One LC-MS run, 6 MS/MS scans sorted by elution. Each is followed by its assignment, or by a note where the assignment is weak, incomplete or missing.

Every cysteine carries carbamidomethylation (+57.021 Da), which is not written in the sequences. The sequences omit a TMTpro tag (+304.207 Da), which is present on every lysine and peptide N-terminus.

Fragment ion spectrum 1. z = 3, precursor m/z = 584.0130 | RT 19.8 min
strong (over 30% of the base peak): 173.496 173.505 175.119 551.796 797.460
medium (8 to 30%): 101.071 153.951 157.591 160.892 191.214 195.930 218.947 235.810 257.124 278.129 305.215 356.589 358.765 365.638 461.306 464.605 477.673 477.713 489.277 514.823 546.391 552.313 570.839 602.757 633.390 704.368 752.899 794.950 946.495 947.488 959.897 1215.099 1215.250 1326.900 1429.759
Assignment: not identified

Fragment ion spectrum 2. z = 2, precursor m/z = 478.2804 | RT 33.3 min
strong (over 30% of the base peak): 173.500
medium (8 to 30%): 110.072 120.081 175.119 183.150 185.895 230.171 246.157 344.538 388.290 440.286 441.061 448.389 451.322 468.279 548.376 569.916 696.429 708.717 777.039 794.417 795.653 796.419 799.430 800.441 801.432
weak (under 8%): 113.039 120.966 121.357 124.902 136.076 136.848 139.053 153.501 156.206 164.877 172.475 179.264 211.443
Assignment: not identified

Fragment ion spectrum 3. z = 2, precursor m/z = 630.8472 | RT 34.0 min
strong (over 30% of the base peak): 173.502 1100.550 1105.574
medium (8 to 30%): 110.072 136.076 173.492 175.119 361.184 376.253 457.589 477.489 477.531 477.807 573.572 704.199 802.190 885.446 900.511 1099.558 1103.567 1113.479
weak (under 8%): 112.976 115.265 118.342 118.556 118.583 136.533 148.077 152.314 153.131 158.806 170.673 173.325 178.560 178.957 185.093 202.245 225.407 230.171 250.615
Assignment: AGPALGEGER
Probability: 45%
Other possibilities: other 55%
Assigned peaks: 175.119 is y1 | 361.184 is y3 | 376.253 is b1 | 885.446 is y9 | 900.511 is b7

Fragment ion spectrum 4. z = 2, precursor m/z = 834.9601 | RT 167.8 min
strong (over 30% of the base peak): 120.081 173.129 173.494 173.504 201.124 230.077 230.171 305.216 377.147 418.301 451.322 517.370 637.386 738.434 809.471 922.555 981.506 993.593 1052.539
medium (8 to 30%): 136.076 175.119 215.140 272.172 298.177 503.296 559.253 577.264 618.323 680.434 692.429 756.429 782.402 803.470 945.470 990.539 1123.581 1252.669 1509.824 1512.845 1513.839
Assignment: unknown

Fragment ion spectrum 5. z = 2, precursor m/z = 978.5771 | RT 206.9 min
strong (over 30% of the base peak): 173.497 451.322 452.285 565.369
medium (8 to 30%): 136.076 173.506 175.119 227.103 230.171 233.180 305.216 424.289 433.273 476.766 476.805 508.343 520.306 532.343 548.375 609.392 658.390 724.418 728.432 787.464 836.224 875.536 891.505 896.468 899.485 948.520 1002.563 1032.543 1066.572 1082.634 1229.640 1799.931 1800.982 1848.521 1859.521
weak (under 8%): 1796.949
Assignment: no confident match
Some peaks fit a peptide that may have been co-isolated: FIYYGIGDDTGK, charge 2, m/z 979.03; its peaks: 451.322 is y1 | 508.343 is y2 | 565.369 is b2 | 609.392 is y3 | 724.418 is y4 | 728.432 is b3 | 896.468 is y6 | 948.520 is b5 | 1066.572 is y8 | 1229.640 is y9

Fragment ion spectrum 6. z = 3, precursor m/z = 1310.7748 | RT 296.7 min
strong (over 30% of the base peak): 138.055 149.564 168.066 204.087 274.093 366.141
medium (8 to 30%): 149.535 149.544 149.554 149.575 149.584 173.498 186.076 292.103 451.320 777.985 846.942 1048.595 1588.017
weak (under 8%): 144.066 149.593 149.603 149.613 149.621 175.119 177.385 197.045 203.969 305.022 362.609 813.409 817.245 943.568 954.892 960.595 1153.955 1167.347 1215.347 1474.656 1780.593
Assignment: unidentified

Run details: Species of origin: Mus musculus. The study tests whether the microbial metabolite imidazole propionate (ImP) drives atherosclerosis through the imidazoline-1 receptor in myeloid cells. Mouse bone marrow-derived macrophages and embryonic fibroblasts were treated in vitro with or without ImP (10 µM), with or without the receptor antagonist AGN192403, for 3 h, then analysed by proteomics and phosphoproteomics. Proteolytic enzyme: trypsin. MS2 spectra: HCD, acquired on Orbitrap Fusion.